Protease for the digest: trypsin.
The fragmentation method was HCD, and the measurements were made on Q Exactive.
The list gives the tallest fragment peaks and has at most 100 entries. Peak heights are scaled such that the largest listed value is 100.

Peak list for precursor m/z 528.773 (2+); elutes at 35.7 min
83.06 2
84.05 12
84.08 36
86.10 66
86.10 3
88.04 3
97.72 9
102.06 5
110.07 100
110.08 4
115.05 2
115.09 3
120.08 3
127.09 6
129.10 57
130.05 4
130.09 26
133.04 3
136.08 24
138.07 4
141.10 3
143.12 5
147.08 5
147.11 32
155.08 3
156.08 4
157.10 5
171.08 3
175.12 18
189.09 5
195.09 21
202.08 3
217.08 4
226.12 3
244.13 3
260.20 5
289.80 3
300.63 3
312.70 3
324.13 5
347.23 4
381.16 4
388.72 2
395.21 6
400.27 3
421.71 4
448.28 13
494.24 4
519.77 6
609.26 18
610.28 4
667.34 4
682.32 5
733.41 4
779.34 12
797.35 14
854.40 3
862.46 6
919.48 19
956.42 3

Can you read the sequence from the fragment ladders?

Precursor: m/z 528.773; charge: 2+; neutral mass: 1055.531 Da.

The y ions, taken from the C-terminus, build up from water plus a proton (19.018):
y1 147.11: +128.09 = K
y2 260.20: +113.09 = L/I
y3 347.23: +87.03 = S
y4 448.28: +101.05 = T
y(n) 733.41: +285.13 = a gap that may be E + R, or V + W (this step gives no order)
y(n) 862.46: +129.05 = E
y(n) 919.48: +57.02 = G
The gap from the last y ion to the whole peptide (MH+) is 137.06, which corresponds to H

Reading the b ions from the N-terminus, with a proton (1.007) as the start:
b2 195.09: +194.08 = a gap that may be G + H (this step gives no order)
b3 324.13: +129.04 = E
b5 494.24: +170.11 = a gap that may be A + V, or G + L/I (this step gives no order)
b6 609.26: +115.02 = D
b8 797.35: +188.09 = a gap that may be S + T (this step gives no order)
Remaining mass between the last b ion and MH+ - H2O: 241.18 = a gap that may be K + L/I (this step gives no order)

Reading, N- to C-terminus: HGE<170.11>DTSLK (unresolved stretches are given as masses). Leu and Ile weigh the same, so both are written L.

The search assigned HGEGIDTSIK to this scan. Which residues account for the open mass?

170.11: GI, 170.106 by calculation
Whole peptide: calculated 1055.525 Da, measured 1055.531.

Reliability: 99%
Assignments:
84.05 imm(E-H2O)
84.08 imm(K-NH3)
86.10 imm(L/I)
88.04 imm(D)
102.06 imm(E)
110.07 imm(H)
129.10 y1-H2O
130.09 y1-NH3
147.11 y1
171.08 int. TS-H2O
189.09 int. TS
195.09 b2
217.08 int. DT
260.20 y2
324.13 b3
347.23 y3
448.28 y4
494.24 b5
519.77 p-H2O 2+
609.26 b6
733.41 y7
779.34 b8-H2O
797.35 b8
862.46 y8
919.48 y9